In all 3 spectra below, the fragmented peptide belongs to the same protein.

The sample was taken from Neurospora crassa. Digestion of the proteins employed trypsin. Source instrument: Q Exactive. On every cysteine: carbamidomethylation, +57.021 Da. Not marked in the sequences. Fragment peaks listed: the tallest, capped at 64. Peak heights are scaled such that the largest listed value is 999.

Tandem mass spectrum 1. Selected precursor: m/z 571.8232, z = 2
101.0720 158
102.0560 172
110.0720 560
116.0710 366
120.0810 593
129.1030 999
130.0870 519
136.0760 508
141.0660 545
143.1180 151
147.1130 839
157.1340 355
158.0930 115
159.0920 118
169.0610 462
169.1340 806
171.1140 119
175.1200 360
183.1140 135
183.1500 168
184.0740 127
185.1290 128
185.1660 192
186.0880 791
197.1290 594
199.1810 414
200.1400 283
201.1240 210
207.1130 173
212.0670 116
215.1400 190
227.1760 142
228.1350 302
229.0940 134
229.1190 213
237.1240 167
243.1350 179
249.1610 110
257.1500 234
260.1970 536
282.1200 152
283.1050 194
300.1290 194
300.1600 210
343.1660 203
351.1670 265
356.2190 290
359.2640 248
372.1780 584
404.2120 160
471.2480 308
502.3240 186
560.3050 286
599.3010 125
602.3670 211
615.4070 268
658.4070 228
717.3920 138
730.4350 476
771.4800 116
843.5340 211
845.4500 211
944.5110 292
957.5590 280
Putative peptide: ANNLDLE[Methyl]VIK 90%
Ion assignments:
129.10: y1-H2O
147.11: y1
186.09: b2
372.18: internal DLE[Methyl]
260.20: y2
130.09: y1-NH3
730.44: y6
169.06: b2-NH3
471.25: internal DLE[Methyl]V
356.22: internal LE[Methyl]V
957.56: y8
615.41: y5
359.26: y3
283.11: b3-NH3
300.13: b3
502.32: y4
282.12: b3-H2O
158.09: a2

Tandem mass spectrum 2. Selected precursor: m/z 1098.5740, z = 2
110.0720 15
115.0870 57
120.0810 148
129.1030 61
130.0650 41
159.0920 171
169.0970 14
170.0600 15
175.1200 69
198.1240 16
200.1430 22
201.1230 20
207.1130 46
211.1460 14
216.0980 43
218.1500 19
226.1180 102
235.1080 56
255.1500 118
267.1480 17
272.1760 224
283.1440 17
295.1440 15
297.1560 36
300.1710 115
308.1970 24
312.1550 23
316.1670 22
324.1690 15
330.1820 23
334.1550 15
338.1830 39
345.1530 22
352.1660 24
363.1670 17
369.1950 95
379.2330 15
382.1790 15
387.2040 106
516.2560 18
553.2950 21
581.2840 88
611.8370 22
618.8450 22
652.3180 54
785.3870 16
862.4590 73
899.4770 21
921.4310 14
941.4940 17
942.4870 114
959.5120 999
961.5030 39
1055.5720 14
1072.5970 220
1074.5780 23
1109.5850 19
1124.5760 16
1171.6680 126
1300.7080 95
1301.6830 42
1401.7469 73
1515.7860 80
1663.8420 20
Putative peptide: WLSFFNTEVLPPLAGWYR 99%
Ion assignments:
959.51: y8
272.18: a2
1072.60: y9
159.09: imm(W)
120.08: imm(F)
1171.67: y10
300.17: b2
942.49: y8-NH3
387.20: b3
1300.71: y11
369.20: b3-H2O
581.28: y4
1515.79: y13
1401.75: y12
862.46: y7
175.12: y1
235.11: internal SF
652.32: y5
207.11: internal SF-CO
216.10: internal NT
338.18: y2
308.20: internal LPP
201.12: internal LS
363.17: internal FNT
267.15: internal FF-CO
295.14: internal FF
382.18: internal SFF
379.23: internal PPLA
211.15: internal LP
1055.57: y9-NH3

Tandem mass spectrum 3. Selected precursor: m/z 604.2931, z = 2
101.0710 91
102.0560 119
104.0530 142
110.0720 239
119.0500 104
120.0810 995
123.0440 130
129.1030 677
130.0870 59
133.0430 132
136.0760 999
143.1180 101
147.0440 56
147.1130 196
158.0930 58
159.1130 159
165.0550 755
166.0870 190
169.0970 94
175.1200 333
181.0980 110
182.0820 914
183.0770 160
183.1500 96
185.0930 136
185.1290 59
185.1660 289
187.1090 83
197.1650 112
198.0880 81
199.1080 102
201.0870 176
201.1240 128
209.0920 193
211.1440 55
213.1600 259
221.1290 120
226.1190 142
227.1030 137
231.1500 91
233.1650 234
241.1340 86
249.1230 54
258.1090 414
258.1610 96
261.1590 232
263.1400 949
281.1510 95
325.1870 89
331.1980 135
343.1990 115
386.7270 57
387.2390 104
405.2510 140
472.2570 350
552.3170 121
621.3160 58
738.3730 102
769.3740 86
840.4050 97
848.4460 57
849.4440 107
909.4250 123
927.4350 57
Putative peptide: KYLFGCASVY 99%
Ion assignments:
136.08: imm(Y)
120.08: imm(F)
263.14: y2-H2O
182.08: y1
405.25: b3
133.04: imm(C(cam))
909.43: b8-H2O
552.32: b4
387.24: b3-H2O
840.41: b7
281.15: y2
769.37: b6
927.44: b8

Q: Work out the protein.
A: Elongation factor 1-gamma (NCU03826, Q7S7R7).

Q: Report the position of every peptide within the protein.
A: ANNLDLEVIK (24-33), WLSFFNTEVLPPLAGWYR (96-113), KYLFGCASVY (325-334).

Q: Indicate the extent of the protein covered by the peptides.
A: They cover 9% of the protein, 38 of its 408 residues.